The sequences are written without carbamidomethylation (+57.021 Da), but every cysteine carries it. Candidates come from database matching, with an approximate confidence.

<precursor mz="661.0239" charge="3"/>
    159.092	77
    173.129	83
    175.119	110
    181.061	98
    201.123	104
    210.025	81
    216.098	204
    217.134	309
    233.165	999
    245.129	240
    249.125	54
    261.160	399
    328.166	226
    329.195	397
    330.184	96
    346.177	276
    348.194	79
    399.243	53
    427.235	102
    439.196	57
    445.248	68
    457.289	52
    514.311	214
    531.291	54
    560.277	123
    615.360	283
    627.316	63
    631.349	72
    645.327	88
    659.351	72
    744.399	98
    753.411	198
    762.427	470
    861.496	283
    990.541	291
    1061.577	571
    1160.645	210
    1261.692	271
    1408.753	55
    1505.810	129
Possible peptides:
1) FLSQPFTVAEVFTGKPGR (99%)
Monoisotopic mass: 1980.0469 Da; Bond coverage: 15 of 17; Protein: ATP synthase subunit beta (BN1205_072870, A0A0F7UVN4); Protein positions: 492-509; Observed mass: 1980.050 Da; Residues the ladder does not order: F1-L2, P16-G17
Explained peaks: int(LS-CO) = 173.13; y1 = 175.12; int(LS) = 201.12; int(SQ) = 216.10; int(PF-CO) = 217.13; a2 = 233.17; int(PF) = 245.13; int(FT) = 249.13; b2 = 261.16; int(PFT-H2O) = 328.17; y3 = 329.20; b3-H2O = 330.18; int(PFT) = 346.18; b3 = 348.19; int(PFTV) = 445.25; y4 = 457.29; y5 = 514.31; y10 2+ = 531.29; y6 = 615.36; y12 2+ = 631.35; int(PFTVAE) = 645.33; y14-H2O 2+ = 744.40; y14 2+ = 753.41; y7 = 762.43; y8 = 861.50; y9 = 990.54; y10 = 1061.58; y11 = 1160.65; y12 = 1261.69; y13 = 1408.75; y14 = 1505.81

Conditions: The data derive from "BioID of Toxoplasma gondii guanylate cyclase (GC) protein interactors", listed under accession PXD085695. The sample derives from Toxoplasma gondii RH. The sample: strain: RH; material: tachyzoites (purified from human foreskin fibroblasts); treatment: biotin 160 µM; time: 18 h; medium: D10 medium on human foreskin fibroblasts; extract: streptavidin pull-down of biotinylated proteins, on-bead trypsin digest. Enzyme used for proteolysis: trypsin. The experiment used Q Exactive as its mass spectrometer.